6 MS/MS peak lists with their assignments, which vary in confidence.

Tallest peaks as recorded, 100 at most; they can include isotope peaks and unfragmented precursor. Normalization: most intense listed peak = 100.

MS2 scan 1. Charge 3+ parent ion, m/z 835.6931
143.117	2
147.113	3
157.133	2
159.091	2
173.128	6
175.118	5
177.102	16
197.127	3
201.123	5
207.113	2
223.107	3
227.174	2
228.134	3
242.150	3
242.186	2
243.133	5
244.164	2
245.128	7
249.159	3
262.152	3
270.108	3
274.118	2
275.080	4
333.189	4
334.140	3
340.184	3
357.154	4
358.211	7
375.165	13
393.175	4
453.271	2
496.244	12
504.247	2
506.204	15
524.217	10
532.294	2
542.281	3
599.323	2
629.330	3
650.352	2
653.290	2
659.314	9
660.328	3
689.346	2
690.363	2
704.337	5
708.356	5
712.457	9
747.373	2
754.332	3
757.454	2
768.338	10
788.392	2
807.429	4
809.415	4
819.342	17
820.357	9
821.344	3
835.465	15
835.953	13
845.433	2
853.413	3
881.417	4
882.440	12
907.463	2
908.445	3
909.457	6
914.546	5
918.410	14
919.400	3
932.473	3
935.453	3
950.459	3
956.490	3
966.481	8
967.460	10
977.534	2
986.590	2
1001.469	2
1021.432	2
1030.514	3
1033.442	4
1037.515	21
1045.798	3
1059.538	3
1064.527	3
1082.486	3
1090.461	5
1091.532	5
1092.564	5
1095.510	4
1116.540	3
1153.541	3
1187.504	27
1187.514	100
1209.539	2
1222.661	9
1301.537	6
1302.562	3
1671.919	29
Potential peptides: {"[Carbamidomethyl]-FSTMPFLYC[Carbamidomethyl]NPGDVC[Carbamidomethyl]YYASR": "moderate"}
Annotation: 175.118 = y1, 177.102 = a1, 245.128 = y2-NH3, 262.152 = y2, 270.108 = int. PGD, 274.118 = b2-H2O, 275.080 = int. C[Carbamidomethyl]N, 333.189 = y3, 358.211 = int. PFL, 375.165 = b3-H2O, 393.175 = b3, 496.244 = y4, 506.204 = b4-H2O, 524.217 = b4, 659.314 = y5, 768.338 = b6, 819.342 = y6, 881.417 = b7, 918.410 = y7, 1033.442 = y8, 1090.461 = y9, 1187.514 = y10, 1301.537 = y11

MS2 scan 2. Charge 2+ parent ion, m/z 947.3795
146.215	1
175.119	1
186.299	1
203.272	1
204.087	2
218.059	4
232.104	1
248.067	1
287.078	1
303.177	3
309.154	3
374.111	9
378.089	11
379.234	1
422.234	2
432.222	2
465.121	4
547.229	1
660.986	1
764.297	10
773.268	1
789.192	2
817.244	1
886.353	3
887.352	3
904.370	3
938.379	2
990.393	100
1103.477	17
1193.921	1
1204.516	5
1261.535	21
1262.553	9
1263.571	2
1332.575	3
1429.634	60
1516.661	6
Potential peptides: {"C[Carbamidomethyl]GC[Carbamidomethyl]SPAGTLPEGC[Carbamidomethyl]DEAGR": "very strong"}
Annotation: 175.119 = y1, 218.059 = b2, 248.067 = int. C[Carbamidomethyl]S, 303.177 = y3, 378.089 = b3, 432.222 = y4, 465.121 = b4, 764.297 = y7, 773.268 = b8-H2O, 886.353 = b9-H2O, 904.370 = b9, 938.379 = precursor-H2O++, 990.393 = y9, 1103.477 = y10, 1204.516 = y11, 1261.535 = y12, 1332.575 = y13, 1429.634 = y14, 1516.661 = y15

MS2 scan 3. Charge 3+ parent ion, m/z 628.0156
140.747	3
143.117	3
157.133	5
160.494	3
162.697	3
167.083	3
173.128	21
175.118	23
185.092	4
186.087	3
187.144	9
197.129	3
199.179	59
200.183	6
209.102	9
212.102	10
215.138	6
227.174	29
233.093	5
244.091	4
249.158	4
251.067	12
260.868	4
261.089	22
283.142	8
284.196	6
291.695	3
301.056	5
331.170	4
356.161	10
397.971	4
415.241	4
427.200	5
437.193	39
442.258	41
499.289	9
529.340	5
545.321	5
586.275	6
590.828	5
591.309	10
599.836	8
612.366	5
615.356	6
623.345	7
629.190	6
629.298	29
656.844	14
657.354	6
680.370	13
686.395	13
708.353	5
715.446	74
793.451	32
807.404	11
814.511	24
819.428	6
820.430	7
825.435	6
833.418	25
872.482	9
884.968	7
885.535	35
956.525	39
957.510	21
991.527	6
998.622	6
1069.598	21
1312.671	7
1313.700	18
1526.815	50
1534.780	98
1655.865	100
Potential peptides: {"LLETIDQLYLEYAK[Methyl]R": "moderate", "LLETIDQLYLE[Methyl]YAKR": "very weak"}
Annotation (top candidate): 175.118 = y1, 199.179 = a2, 200.183 = a2 M+1, 227.174 = b2, 656.844 = y10++, 680.370 = y5, 793.451 = y6, 819.428 = y13-H2O++, 884.968 = y14++, 956.525 = y7, 1069.598 = y8, 1312.671 = y10, 1313.700 = b11-H2O, 1526.815 = y12, 1655.865 = y13

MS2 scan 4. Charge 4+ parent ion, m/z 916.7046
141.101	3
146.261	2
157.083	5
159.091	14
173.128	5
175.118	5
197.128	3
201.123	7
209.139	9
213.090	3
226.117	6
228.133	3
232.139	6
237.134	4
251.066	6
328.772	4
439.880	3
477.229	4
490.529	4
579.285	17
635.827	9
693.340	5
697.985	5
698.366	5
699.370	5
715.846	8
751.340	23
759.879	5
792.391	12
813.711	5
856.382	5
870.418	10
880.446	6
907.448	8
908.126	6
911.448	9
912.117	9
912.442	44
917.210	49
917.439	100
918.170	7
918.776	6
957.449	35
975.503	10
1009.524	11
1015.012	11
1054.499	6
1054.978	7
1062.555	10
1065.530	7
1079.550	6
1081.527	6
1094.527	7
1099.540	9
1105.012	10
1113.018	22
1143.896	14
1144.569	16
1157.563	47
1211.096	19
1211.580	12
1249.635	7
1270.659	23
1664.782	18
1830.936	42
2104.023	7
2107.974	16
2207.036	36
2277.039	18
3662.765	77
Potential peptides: {"HVGDLGNVTADKDGVADVSIEDSVISLSGDHCIIGR": "strong"}
Annotation: 175.118 = y1, 209.139 = a2, 228.133 = int. GVA, 232.139 = y2, 237.134 = b2, 579.285 = b6, 635.827 = y12++, 693.340 = b7, 698.366 = y6, 792.391 = b8, 870.418 = y8, 907.448 = y17++, 912.442 = precursor-NH3++++, 957.449 = y9, 1157.563 = y11, 1270.659 = y12, 1664.782 = b17, 2277.039 = b23-H2O

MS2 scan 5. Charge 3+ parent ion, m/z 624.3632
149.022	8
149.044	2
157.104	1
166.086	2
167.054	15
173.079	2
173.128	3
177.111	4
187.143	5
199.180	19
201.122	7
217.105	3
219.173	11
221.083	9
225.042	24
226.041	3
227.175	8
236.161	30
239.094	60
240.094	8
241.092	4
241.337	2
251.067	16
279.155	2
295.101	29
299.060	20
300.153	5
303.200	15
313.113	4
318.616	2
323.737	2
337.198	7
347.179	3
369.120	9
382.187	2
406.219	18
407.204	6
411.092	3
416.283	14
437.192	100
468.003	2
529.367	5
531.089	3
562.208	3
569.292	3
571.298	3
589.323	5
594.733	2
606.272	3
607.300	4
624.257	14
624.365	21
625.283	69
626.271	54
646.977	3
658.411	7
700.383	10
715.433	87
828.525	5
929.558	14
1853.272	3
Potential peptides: {"ILSISADIETIGEILKK[Formyl]": "moderate", "ILSISADIETIGEILK[Formyl]K": "very weak"}
Annotation (top candidate): 199.180 = a2, 227.175 = b2, 300.153 = int. ADI, 303.200 = y2, 416.283 = y3, 529.367 = y4, 658.411 = y5, 700.383 = b7, 715.433 = y6, 828.525 = y7, 929.558 = y8

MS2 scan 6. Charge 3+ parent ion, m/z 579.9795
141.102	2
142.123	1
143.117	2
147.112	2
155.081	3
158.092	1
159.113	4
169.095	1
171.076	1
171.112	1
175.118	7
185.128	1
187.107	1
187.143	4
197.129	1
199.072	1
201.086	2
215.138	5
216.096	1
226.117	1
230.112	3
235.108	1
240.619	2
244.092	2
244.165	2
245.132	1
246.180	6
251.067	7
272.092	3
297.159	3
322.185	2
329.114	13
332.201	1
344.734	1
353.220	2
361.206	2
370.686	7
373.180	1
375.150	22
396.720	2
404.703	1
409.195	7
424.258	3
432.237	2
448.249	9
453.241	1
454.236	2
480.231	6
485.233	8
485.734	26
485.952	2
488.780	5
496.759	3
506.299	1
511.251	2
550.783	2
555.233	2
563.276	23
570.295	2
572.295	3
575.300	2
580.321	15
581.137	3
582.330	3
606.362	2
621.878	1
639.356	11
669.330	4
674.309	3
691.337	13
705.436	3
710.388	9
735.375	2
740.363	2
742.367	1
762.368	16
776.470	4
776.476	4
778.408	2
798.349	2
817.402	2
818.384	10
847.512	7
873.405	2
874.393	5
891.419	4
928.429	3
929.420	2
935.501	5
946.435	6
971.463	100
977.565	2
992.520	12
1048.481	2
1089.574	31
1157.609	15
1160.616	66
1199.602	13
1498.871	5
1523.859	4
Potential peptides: {"IAHAK[Methyl]AVAAEAQDTATR": "strong"}
Annotation: 158.092 = y1-NH3, 175.118 = y1, 185.128 = b2, 322.185 = b3, 353.220 = b7++, 373.180 = y7-NH3++, 424.258 = b9++, 448.249 = y4, 488.780 = b10++, 563.276 = y5, 606.362 = b6, 674.309 = y6-NH3, 691.337 = y6, 705.436 = b7, 762.368 = y7, 776.476 = b8, 847.512 = b9, 873.405 = y8-H2O, 874.393 = y8-NH3, 891.419 = y8

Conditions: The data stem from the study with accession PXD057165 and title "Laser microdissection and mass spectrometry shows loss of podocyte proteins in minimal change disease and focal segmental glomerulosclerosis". Sample: Homo sapiens. The proteins underwent trypsin digestion. The spectra were recorded on Q Exactive.